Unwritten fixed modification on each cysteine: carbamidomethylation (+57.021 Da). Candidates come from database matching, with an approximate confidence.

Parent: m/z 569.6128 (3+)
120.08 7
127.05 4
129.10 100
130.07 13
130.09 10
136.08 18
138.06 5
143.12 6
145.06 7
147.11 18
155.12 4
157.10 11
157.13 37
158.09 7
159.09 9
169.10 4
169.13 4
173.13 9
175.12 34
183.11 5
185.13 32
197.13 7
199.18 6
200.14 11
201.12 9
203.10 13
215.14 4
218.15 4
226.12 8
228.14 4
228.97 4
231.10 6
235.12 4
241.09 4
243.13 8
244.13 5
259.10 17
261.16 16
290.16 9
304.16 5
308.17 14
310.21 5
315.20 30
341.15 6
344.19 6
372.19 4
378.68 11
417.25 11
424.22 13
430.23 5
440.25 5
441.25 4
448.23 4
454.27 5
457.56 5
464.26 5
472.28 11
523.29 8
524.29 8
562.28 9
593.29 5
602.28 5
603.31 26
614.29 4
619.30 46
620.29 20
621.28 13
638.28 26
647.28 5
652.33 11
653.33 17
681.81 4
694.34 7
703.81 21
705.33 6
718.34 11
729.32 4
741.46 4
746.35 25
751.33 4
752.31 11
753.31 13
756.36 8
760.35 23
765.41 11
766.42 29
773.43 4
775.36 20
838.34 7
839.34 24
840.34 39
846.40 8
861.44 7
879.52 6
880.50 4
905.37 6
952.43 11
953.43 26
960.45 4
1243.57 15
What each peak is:
129.10  a2
175.12  y1
603.31  y5
775.36  y7
1243.57  y11
308.17  int. GIH
417.25  y3
718.34  y6
157.10  b2
159.09  immonium W
846.40  y8
861.44  b8
158.09  y1-NH3
464.26  b5
304.16  y2
681.81  y12-H2O^2+
960.45  y9
Interpretation: GVGIHPWNAGN(+0.98)GELER 99%
Chemical formula: C74H111N23O24
Intensity explained: 24%
Backbone bonds with an ion: 10 of 15
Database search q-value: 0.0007
Measured neutral mass: 1705.817 Da

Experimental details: Experimental condition: organism: Metallosphaera javensis; material: whole cells; treatment: none (host monoculture). Enzymatic digestion was performed using trypsin. Mass spectrometer: Orbitrap Exploris 480. Fragmentation method: HCD.